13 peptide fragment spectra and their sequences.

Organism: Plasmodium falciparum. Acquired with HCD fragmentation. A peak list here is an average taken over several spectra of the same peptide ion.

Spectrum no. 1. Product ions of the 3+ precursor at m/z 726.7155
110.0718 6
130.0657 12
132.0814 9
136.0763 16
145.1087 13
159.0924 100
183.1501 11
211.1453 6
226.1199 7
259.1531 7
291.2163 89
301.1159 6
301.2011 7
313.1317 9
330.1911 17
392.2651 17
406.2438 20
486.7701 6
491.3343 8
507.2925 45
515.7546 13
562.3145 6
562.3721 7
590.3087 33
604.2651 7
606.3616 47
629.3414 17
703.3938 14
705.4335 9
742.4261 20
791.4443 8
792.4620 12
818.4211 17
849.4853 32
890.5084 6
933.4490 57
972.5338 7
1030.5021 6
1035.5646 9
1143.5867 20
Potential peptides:
1) (+144.10)-NAPYIDDPLWGSVVTDK(+144.10): 0.99
Modified residues: an iTRAQ 4-plex tag on the N-terminus and an iTRAQ 4-plex tag on K17
Calculated monoisotopic mass: 2177.1248 Da
Cleavages seen: 15 of 16
What each peak is: imm(Y) (136.08), intact tag (145.11), imm(W) (159.09), int(PL-CO) (183.15), int(PL) (211.15), b1 (259.15), y1 (291.22), b2 (330.19), y2 (406.24), y3 (507.29), a4 (562.31), b4 (590.31), int(PYIDD) (604.27), y4 (606.36), b5 (703.39), y5 (705.43), y6 (792.46), b6 (818.42), y7 (849.49), b7 (933.45), b8 (1030.50), y8 (1035.56), b9 (1143.59)

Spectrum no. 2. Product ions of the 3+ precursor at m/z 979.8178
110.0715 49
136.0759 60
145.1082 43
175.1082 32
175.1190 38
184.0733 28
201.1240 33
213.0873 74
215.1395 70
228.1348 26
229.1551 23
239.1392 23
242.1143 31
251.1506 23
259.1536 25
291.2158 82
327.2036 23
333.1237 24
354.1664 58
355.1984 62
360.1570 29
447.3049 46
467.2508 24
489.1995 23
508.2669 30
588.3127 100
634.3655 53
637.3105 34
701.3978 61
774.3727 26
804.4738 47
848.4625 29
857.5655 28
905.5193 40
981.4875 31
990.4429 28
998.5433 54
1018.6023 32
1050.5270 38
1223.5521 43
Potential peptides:
1) (+144.10)-NITDIFSDLSLNIEDIDTHEC(+57.02)GK(+144.10): 0.90
Modified residues: an iTRAQ 4-plex tag on the N-terminus, carbamidomethylation on C21 and an iTRAQ 4-plex tag on K23
Calculated monoisotopic mass: 2936.4317 Da
Cleavages seen: 10 of 22
What each peak is: imm(H) (110.07), intact tag (145.11), b1 (259.15), y1 (291.22), y3 (508.27), b4 (588.31), y4 (637.31), b5 (701.40), y5 (774.37), b6 (848.46), y7 (990.44), b8 (1050.53)

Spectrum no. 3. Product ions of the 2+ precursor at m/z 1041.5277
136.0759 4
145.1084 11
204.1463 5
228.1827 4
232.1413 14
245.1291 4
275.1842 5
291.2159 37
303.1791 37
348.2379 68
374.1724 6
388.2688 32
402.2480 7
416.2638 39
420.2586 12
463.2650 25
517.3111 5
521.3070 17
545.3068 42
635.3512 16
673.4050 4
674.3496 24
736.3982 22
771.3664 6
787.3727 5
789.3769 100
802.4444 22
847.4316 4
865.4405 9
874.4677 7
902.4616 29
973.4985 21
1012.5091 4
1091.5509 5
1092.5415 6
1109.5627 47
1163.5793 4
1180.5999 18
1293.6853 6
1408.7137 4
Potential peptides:
1) (+144.10)-SAIEEDIAPFETNTEK(+144.10): 0.99
Modified residues: an iTRAQ 4-plex tag on the N-terminus and an iTRAQ 4-plex tag on K16
Calculated monoisotopic mass: 2081.0408 Da
Cleavages seen: 15 of 15
What each peak is: intact tag (145.11), a1 (204.15), b1 (232.14), int(PF) (245.13), a2 (275.18), y1 (291.22), b2 (303.18), int(PFE) (374.17), a3 (388.27), y2-H2O (402.25), b3 (416.26), y2 (420.26), a4 (517.31), y3 (521.31), b4 (545.31), y4 (635.35), b5 (674.35), y5 (736.40), b6-H2O (771.37), b6 (789.38), y6-H2O (847.43), y6 (865.44), a7 (874.47), b7 (902.46), b8 (973.50), y7 (1012.51), y8-H2O (1091.55), y8-NH3 (1092.54), y8 (1109.56), y9-NH3 (1163.58), y9 (1180.60), y10 (1293.69), y11 (1408.71)

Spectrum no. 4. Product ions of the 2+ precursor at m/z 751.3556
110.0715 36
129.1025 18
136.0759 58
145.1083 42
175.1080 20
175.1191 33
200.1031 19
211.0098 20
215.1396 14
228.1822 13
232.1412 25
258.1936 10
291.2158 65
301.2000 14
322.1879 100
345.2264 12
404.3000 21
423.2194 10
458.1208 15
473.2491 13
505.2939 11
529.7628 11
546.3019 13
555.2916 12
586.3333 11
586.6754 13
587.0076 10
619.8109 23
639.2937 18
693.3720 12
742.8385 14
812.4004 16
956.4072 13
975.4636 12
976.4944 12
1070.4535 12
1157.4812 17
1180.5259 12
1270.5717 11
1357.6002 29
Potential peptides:
1) (+144.10)-SLSNFNEEDFR: 0.99
Modified residues: an iTRAQ 4-plex tag on the N-terminus
Calculated monoisotopic mass: 1500.6967 Da
Cleavages seen: 7 of 10
Source protein: tRNA (guanine(37)-N(1))-methyltransferase (PFI0700c, C0H537)
Residues: 164-174
What each peak is: intact tag (145.11), y1 (175.12), b1 (232.14), y2 (322.19), b2 (345.23), b4 (546.30), b5 (693.37), precursor-NH3²⁺ (742.84), y7 (956.41), y8 (1070.45), y9 (1157.48), b9 (1180.53), y10 (1270.57)

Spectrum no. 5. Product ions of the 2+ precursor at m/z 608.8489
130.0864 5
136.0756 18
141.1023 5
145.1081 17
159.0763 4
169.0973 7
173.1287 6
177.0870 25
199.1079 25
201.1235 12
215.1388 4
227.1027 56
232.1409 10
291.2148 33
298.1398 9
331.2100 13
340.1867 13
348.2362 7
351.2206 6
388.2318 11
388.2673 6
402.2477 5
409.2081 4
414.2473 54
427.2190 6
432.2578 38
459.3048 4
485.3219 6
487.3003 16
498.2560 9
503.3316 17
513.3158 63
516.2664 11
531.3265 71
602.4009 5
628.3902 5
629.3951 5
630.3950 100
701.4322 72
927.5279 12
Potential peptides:
1) (+144.10)-SVTVVAPELSA: 0.99
Modified residues: an iTRAQ 4-plex tag on the N-terminus
Calculated monoisotopic mass: 1215.6833 Da
Cleavages seen: 8 of 10
What each peak is: int(AP-CO) (141.10), intact tag (145.11), y2-H2O (159.08), int(AP) (169.10), int(VT-CO) (173.13), y2 (177.09), int(PE-CO) (199.11), int(VT) (201.12), int(PE) (227.10), b1 (232.14), int(APE) (298.14), b2 (331.21), int(PEL) (340.19), b3-H2O (414.25), int(PELS) (427.22), b3 (432.26), y5-H2O (498.26), a4 (503.33), b4-H2O (513.32), y5 (516.27), b4 (531.33), a5 (602.40), b5 (630.40), b6 (701.43), b8 (927.53)

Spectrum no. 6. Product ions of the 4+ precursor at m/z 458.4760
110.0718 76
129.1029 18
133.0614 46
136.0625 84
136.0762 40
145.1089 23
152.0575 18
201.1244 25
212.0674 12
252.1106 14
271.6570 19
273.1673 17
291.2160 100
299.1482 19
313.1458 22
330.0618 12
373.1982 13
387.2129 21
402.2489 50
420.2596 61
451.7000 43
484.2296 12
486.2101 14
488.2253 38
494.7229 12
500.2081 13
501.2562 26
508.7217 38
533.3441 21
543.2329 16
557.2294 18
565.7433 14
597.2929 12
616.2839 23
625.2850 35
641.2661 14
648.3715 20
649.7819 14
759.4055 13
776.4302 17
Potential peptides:
1) (+144.10)-QNNDSTNHQDIEK(+144.10): 0.99
Modified residues: an iTRAQ 4-plex tag on the N-terminus and an iTRAQ 4-plex tag on K13
Calculated monoisotopic mass: 1829.8748 Da
Cleavages seen: 9 of 12
What each peak is: imm(H) (110.07), intact tag (145.11), int(NH) (252.11), b1 (273.17), y1 (291.22), b2 (387.21), y2-H2O (402.25), y2 (420.26), b3-NH3 (484.23), b3 (501.26), y3 (533.34), b4 (616.28), b10-NH3²⁺ (641.27), y4 (648.37), b10²⁺ (649.78), y5-NH3 (759.41), y5 (776.43)

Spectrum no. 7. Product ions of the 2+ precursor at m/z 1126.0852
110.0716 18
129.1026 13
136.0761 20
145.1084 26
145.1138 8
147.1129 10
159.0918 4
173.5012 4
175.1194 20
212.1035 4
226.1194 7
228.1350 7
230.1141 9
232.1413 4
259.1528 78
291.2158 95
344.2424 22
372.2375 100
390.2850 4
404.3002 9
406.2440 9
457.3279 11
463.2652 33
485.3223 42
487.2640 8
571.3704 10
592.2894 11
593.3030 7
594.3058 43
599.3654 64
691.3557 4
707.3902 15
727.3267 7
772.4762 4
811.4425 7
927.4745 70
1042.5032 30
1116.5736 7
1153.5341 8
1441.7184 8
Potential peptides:
1) (+144.10)-NIINPDGTLQNGYIMGDK(+144.10): 0.99
Modified residues: an iTRAQ 4-plex tag on the N-terminus and an iTRAQ 4-plex tag on K18
Calculated monoisotopic mass: 2250.1558 Da
Cleavages seen: 11 of 17
What each peak is: imm(Y) (136.08), intact tag (145.11), int(NP) (212.10), int(IN) (228.14), b1 (259.15), y1 (291.22), a2 (344.24), b2 (372.24), y2 (406.24), a3 (457.33), y3 (463.27), b3 (485.32), a4 (571.37), y4 (594.31), b4 (599.37), y5 (707.39), b6 (811.44), y7 (927.47)

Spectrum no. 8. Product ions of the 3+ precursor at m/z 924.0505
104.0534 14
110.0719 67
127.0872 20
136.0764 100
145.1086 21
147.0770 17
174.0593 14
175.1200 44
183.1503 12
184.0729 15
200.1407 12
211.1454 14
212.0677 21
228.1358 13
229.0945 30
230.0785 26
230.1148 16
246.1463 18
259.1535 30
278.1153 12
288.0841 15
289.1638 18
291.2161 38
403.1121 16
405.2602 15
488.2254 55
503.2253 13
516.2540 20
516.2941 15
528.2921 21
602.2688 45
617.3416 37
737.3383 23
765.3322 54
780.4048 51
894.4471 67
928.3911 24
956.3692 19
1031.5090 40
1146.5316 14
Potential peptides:
1) (+144.10)-NNDNYYSSYDDEDHNYTNINR: 0.99
Modified residues: an iTRAQ 4-plex tag on the N-terminus
Calculated monoisotopic mass: 2769.1297 Da
Cleavages seen: 13 of 20
What each peak is: imm(H) (110.07), imm(Y) (136.08), intact tag (145.11), y1 (175.12), int(NI-CO) (200.14), int(NI) (228.14), int(ND) (230.08), b1 (259.15), int(NY) (278.12), y2 (289.16), b3 (488.23), y8²⁺ (516.25), y4 (516.29), b4 (602.27), y5 (617.34), a5 (737.34), b5 (765.33), y6 (780.40), y7 (894.45), b6 (928.39), y8 (1031.51), y9 (1146.53)

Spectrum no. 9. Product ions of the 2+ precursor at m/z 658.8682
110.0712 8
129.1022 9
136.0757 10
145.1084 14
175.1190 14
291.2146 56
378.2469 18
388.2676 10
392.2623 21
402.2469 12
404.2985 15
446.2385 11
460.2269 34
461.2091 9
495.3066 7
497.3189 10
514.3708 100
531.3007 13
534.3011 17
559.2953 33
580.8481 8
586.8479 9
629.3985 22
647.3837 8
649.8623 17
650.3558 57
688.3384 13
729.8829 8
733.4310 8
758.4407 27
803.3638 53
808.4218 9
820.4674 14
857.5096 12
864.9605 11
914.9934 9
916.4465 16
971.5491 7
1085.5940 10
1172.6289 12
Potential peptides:
1) (+144.10)-SNNVEDLLLR: 0.99
Modified residues: an iTRAQ 4-plex tag on the N-terminus
Calculated monoisotopic mass: 1315.7218 Da
Cleavages seen: 8 of 9
What each peak is: intact tag (145.11), y1 (175.12), b3 (460.23), y4 (514.37), a4 (531.30), y9-H2O²⁺ (534.30), b4 (559.30), y5 (629.40), precursor-H2O²⁺ (649.86), precursor-NH3²⁺ (650.36), b5 (688.34), y6 (758.44), b6 (803.36), y7 (857.51), b7 (916.45), y8 (971.55), y9 (1085.59)

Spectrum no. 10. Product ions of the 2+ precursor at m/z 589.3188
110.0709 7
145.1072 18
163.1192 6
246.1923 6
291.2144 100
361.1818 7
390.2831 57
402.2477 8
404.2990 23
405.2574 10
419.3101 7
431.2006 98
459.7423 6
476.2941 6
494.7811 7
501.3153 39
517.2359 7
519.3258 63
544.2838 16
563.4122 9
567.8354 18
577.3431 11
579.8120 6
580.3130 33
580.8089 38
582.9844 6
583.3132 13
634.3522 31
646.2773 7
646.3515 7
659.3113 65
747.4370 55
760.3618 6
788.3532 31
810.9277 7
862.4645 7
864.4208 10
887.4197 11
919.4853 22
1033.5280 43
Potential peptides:
1) (+144.10)-NGDLDEVK(+144.10): 0.99
Modified residues: an iTRAQ 4-plex tag on the N-terminus and an iTRAQ 4-plex tag on K8
Calculated monoisotopic mass: 1176.6230 Da
Cleavages seen: 7 of 7
What each peak is: intact tag (145.11), y1 (291.21), y2 (390.28), b3 (431.20), y3-H2O (501.32), y3 (519.33), b4 (544.28), precursor-H2O²⁺ (580.31), precursor-NH3²⁺ (580.81), y4 (634.35), b5 (659.31), y5 (747.44), a6 (760.36), b6 (788.35), y6 (862.46), b7 (887.42), y7 (919.49)

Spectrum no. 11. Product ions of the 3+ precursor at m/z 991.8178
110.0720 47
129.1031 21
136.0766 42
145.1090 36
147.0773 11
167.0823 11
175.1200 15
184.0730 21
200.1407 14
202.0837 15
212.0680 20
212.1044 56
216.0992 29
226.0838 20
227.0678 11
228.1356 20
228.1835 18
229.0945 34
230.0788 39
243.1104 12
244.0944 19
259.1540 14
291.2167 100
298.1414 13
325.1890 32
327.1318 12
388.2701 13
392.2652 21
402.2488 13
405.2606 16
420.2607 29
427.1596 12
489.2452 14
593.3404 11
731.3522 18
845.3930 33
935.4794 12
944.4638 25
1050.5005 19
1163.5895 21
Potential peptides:
1) (+144.10)-QTDNQNVENADPNIIIDNNNSNTK(+144.10): 0.90
Modified residues: an iTRAQ 4-plex tag on the N-terminus and an iTRAQ 4-plex tag on K24
Calculated monoisotopic mass: 2972.4315 Da
Cleavages seen: 10 of 23
What each peak is: intact tag (145.11), y1 (291.22), int(PNI) (325.19), int(DPN) (327.13), y2 (392.27), b3 (489.25), y4 (593.34), b5 (731.35), b6 (845.39), y7 (935.48), b7 (944.46), y8 (1050.50), y9 (1163.59)

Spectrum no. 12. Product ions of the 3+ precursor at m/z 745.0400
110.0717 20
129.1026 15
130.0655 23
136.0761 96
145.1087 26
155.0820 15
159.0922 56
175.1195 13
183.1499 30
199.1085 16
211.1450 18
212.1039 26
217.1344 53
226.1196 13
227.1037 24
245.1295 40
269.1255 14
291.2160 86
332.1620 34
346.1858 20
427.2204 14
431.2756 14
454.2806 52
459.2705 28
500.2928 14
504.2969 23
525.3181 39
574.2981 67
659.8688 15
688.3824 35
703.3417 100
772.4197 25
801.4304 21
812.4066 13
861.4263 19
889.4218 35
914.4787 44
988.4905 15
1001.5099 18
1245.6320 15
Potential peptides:
1) (+144.10)-SNIDEWVPFSPEYAYK(+144.10): 0.99
Modified residues: an iTRAQ 4-plex tag on the N-terminus and an iTRAQ 4-plex tag on K16
Calculated monoisotopic mass: 2232.0983 Da
Cleavages seen: 12 of 15
What each peak is: imm(Y) (136.08), intact tag (145.11), imm(W) (159.09), int(PE-CO) (199.11), int(PF-CO) (217.13), int(PE) (227.10), int(PF) (245.13), y1 (291.22), int(PFS) (332.16), b2 (346.19), a3 (431.28), y2 (454.28), b3 (459.27), y3 (525.32), b4 (574.30), y4 (688.38), b5 (703.34), a6 (861.43), b6 (889.42), y6 (914.48), b7 (988.49), y7 (1001.51), y9 (1245.63)

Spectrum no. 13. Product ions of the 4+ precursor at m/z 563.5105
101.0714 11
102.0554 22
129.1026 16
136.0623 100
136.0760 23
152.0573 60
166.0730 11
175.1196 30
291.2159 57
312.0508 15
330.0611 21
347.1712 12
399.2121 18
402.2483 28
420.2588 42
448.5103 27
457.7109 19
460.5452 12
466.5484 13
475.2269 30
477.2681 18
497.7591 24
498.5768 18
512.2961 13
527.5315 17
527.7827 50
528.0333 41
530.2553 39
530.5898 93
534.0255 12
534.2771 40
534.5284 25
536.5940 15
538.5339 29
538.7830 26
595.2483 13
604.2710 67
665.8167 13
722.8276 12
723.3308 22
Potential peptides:
1) (+144.10)-SDQEPSQNIQEDNSDEK(+144.10): 0.90
Modified residues: an iTRAQ 4-plex tag on the N-terminus and an iTRAQ 4-plex tag on K17
Calculated monoisotopic mass: 2250.0128 Da
Cleavages seen: 5 of 16
Source protein: Surface protein P113 (P113, Q8ILP3)
Residues: 747-763
What each peak is: imm(Q) (101.07), imm(E) (102.06), y1 (291.22), b2 (347.17), y2-H2O (402.25), y2 (420.26), b3 (475.23), b4 (604.27), y11-H2O²⁺ (723.33)